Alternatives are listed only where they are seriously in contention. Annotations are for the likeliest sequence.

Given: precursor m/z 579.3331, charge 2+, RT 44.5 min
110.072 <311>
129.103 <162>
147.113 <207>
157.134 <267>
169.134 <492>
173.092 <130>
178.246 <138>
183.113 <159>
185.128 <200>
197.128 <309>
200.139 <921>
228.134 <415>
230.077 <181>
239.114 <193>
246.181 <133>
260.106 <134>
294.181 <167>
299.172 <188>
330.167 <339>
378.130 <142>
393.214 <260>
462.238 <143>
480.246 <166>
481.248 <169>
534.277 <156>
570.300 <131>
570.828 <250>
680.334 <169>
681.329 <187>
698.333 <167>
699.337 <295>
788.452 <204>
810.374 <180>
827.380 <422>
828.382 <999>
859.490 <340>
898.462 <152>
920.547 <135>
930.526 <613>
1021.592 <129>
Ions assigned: 129.103 y1-H2O, 147.113 y1, 200.139 a2, 228.134 b2, 299.172 b3, 788.452 y7, 859.490 y8, 930.526 y9
Matches:
#1 NLAATNELLAK: moderate

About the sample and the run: Organism: Moorella thermoacetica ATCC 39073. Conditions of this sample: strain: ATCC 39073. Enzyme used for proteolysis: trypsin. MS/MS on Orbitrap Fusion Lumos, fragmentation by HCD.